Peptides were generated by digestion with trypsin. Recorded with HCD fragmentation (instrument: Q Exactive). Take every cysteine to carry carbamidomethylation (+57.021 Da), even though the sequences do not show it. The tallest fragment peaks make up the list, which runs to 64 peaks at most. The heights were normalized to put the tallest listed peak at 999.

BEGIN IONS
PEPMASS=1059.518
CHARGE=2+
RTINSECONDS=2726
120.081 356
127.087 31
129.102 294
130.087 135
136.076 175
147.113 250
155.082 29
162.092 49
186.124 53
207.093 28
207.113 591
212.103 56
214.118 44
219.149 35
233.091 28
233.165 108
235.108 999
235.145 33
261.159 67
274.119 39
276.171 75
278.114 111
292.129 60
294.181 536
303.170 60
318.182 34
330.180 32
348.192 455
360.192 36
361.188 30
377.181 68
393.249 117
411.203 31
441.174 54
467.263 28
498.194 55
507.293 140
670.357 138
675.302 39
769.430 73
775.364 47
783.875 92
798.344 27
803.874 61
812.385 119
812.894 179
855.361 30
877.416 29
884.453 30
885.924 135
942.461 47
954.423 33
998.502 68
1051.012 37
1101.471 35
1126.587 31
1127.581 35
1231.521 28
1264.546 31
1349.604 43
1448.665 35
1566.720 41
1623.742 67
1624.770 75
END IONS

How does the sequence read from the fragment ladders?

Charge 2+ and m/z 1059.518 put the neutral mass of the precursor at 2117.021 Da.

We read the y series from the C-terminus, starting from water plus a proton (19.018):
y1 147.113: +128.095 = K
y2 294.181: +147.068 = F
y3 393.249: +99.068 = V
y4 507.293: +114.044 = N
y5 670.357: +163.064 = Y
y6 769.430: +99.073 = V
y7 884.453: +115.023 = D
y8 998.502: +114.049 = N
y9 1126.587: +128.085 = K
The last y ion falls 991.44 short of MH+, which corresponds to a gap of unknown composition

b ions read from the N-terminal end; the starting point is a proton (1.007):
b2 235.108: +234.101 = a gap that could be A + Y, or F + S, or H + P
b3 348.192: +113.084 = L/I
b(n) 877.416: +529.224 = a gap of unknown composition
b(n) 1349.604: +472.188 = a gap of unknown composition
b(n) 1448.665: +99.061 = V

Across the two ladders, b 877.416 to the complement of y 1126.587: 115.03 = D

The steps fix [234.101]L[529.224]DKNDVYNVFK, where a mass stands for residues that they leave open. L stands for leucine or isoleucine, which have the same mass.

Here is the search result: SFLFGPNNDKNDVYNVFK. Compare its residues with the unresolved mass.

The gap of 234.101 is SF, calculated 234.100.
The gap of 529.224 is FGPNN, calculated 529.228.
The peptide's calculated mass is 2117.022 Da.

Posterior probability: 0.99
What each peak is: 120.081 imm F, 127.087 internal-GP-CO, 129.102 y1-H2O, 130.087 y1-NH3, 136.076 imm Y, 147.113 y1, 155.082 internal-GP, 186.124 internal-NV-CO, 207.113 a2, 212.103 internal-PN, 214.118 internal-NV, 233.165 internal-FL-CO, 235.108 b2, 261.159 internal-FL, 276.171 y2-H2O, 278.114 internal-YN, 294.181 y2, 318.182 internal-LFG, 330.180 b3-H2O, 348.192 b3, 361.188 internal-NVF, 377.181 internal-VYN, 393.249 y3, 441.174 internal-PNND, 507.293 y4, 670.357 y5, 675.302 b12^2, 769.430 y6, 775.364 y13-NH3^2, 783.875 y13^2, 803.874 y14-NH3^2, 812.385 y14^2, 812.894 y14^2 M+1, 877.416 b8, 884.453 y7, 885.924 y15^2, 942.461 y16^2, 998.502 y8, 1051.012 prec-NH3^2, 1126.587 y9, 1127.581 y9 M+1, 1349.604 b12, 1448.665 b13